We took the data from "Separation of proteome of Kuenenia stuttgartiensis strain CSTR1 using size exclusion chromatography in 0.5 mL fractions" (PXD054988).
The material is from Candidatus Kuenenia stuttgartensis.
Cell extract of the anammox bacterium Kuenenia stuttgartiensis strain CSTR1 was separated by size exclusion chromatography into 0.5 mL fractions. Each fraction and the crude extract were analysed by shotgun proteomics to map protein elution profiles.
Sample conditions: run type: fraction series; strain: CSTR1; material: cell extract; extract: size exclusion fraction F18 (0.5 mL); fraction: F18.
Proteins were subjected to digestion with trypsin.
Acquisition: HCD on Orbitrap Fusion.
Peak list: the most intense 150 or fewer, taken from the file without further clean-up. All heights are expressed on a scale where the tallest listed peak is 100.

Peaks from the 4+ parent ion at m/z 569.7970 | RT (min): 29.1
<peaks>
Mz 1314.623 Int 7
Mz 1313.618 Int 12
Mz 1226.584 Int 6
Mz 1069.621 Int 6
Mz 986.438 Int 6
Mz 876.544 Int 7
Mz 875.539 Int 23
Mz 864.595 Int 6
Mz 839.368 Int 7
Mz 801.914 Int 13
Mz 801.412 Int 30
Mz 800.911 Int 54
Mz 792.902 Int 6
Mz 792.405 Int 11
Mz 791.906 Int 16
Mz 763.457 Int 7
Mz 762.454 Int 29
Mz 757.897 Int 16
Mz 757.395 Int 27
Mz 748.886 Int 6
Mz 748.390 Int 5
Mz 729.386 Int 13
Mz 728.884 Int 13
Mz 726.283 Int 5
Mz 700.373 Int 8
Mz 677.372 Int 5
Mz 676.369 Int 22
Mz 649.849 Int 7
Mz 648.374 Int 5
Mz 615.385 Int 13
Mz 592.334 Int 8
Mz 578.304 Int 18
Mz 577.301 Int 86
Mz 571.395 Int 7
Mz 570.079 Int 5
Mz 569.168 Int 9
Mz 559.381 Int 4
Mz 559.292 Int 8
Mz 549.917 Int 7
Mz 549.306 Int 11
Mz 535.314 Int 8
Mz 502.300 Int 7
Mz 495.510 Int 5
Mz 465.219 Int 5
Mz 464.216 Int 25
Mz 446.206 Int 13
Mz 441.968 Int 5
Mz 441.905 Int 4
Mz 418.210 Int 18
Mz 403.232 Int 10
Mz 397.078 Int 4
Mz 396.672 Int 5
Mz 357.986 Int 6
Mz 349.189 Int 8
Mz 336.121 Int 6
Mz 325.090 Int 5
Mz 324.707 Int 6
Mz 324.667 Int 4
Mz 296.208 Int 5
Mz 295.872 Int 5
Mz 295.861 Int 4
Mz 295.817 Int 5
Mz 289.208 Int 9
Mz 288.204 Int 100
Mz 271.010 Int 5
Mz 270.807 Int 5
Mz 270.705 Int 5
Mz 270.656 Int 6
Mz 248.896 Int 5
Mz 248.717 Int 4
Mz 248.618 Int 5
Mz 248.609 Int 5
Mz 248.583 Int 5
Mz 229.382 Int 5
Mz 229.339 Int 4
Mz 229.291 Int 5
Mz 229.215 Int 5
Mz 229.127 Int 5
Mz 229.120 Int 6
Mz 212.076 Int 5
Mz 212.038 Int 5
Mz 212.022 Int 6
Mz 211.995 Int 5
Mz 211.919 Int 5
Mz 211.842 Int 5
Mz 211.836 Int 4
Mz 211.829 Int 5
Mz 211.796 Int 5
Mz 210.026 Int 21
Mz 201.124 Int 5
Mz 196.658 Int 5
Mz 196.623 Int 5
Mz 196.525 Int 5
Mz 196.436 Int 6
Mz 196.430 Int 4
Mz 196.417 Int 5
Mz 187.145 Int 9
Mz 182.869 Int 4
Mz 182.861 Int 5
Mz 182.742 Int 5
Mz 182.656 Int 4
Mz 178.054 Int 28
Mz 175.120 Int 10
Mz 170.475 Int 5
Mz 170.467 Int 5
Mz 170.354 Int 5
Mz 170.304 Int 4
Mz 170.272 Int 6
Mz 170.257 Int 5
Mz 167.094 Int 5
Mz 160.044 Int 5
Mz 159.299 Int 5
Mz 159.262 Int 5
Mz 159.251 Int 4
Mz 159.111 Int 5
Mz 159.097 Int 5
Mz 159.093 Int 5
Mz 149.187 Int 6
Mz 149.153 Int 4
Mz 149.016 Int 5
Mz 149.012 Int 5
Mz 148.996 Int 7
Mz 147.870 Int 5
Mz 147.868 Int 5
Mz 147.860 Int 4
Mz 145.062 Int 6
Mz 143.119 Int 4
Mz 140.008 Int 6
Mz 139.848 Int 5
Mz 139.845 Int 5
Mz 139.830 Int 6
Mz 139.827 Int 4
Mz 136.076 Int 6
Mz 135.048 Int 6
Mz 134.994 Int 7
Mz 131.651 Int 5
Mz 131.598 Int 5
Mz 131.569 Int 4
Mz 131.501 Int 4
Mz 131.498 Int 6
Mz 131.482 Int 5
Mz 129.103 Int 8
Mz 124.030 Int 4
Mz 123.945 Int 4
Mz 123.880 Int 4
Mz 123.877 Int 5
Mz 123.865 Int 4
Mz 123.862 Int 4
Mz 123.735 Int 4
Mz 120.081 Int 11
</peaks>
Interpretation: KGYDIVSGGTDNH[Carbamidomethyl]LFLVDLR
Posterior probability: 0.90
Mods: carbamidomethylation on H13
Chemical formula: C101H158N28O32
Calculated monoisotopic mass: 2275.1597 Da
Precursor error: -0.4 ppm
Protein match: Serine hydroxymethyltransferase (glyA, A0A2C9CE24)
Location: 299-318
Order not shown by the fragments: K1-Y3
Annotation:
120.081 → imm. F
136.076 → imm. Y
145.062 → SG internal
175.120 → y(1)
201.124 → DI-CO internal
229.120 → DI internal
288.204 → y(2)
289.208 → y(2) M+1
336.121 → GYD internal
349.189 → b(3)
403.232 → y(3)
446.206 → b(4)-H2O
464.216 → b(4)
465.219 → b(4) M+1
502.300 → y(4)
535.314 → y(8)²⁺
549.306 → a(5)
559.292 → b(5)-H2O
577.301 → b(5)
578.304 → b(5) M+1
592.334 → y(9)²⁺
615.385 → y(5)
648.374 → a(6)
649.849 → y(10)²⁺
676.369 → b(6)
677.372 → b(6) M+1
700.373 → y(11)²⁺
728.884 → y(12)²⁺
729.386 → y(12)²⁺ M+1
748.390 → y(13)-H2O²⁺
748.886 → y(13)-NH3²⁺
757.395 → y(13)²⁺
757.897 → y(13)²⁺ M+1
762.454 → y(6)
763.457 → y(6) M+1
791.906 → y(14)-H2O²⁺
792.405 → y(14)-H2O²⁺ M+1
792.902 → y(14)-H2O²⁺ M+2
800.911 → y(14)²⁺
801.412 → y(14)²⁺ M+1
801.914 → y(14)²⁺ M+2
875.539 → y(7)
876.544 → y(7) M+1
1069.621 → y(8)